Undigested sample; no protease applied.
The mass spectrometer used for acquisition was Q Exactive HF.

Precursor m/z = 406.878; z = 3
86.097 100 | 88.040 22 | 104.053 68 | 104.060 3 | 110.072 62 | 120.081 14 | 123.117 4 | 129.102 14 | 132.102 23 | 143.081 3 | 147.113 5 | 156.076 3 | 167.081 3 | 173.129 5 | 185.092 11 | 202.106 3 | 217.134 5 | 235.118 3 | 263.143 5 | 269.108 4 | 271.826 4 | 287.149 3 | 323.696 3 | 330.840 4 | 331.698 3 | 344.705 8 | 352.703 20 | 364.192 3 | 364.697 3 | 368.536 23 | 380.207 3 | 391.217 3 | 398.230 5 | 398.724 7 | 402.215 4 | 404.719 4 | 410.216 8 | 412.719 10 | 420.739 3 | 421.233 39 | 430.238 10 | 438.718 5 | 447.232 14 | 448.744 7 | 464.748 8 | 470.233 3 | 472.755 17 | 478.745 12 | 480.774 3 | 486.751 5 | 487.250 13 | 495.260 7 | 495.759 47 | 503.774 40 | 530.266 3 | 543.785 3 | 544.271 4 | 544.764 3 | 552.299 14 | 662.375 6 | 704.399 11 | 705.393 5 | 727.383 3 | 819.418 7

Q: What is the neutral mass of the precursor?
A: Take the m/z, subtract 1.00728, multiply what remains by 3, and you get 1217.612 Da.

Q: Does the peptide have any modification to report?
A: Modifications to report: none.

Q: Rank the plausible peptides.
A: DPFRFRHMI
Probability: 99%

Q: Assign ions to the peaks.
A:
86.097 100 [imm(L/I)] | 88.040 22 [a1] | 104.053 68 [imm(M)] | 104.060 3 [unassigned] | 110.072 62 [imm(H)] | 120.081 14 [imm(F)] | 123.117 4 [unassigned] | 129.102 14 [unassigned] | 132.102 23 [y1] | 143.081 3 [unassigned] | 147.113 5 [unassigned] | 156.076 3 [unassigned] | 167.081 3 [unassigned] | 173.129 5 [unassigned] | 185.092 11 [a2] | 202.106 3 [unassigned] | 217.134 5 [unassigned] | 235.118 3 [unassigned] | 263.143 5 [y2] | 269.108 4 [HM internal] | 271.826 4 [unassigned] | 287.149 3 [unassigned] | 323.696 3 [unassigned] | 330.840 4 [unassigned] | 331.698 3 [unassigned] | 344.705 8 [unassigned] | 352.703 20 [unassigned] | 364.192 3 [unassigned] | 364.697 3 [unassigned] | 368.536 23 [y8³⁺] | 380.207 3 [unassigned] | 391.217 3 [unassigned] | 398.230 5 [unassigned] | 398.724 7 [unassigned] | 402.215 4 [unassigned] | 404.719 4 [unassigned] | 410.216 8 [b6²⁺] | 412.719 10 [unassigned] | 420.739 3 [unassigned] | 421.233 39 [unassigned] | 430.238 10 [y6²⁺] | 438.718 5 [unassigned] | 447.232 14 [unassigned] | 448.744 7 [unassigned] | 464.748 8 [unassigned] | 470.233 3 [b7-NH3²⁺] | 472.755 17 [unassigned] | 478.745 12 [b7²⁺] | 480.774 3 [unassigned] | 486.751 5 [unassigned] | 487.250 13 [unassigned] | 495.260 7 [y7-NH3²⁺] | 495.759 47 [unassigned] | 503.774 40 [y7²⁺] | 530.266 3 [unassigned] | 543.785 3 [y8-NH3²⁺] | 544.271 4 [b8²⁺] | 544.764 3 [unassigned] | 552.299 14 [y8²⁺] | 662.375 6 [unassigned] | 704.399 11 [PFRFR internal] | 705.393 5 [unassigned] | 727.383 3 [unassigned] | 819.418 7 [b6]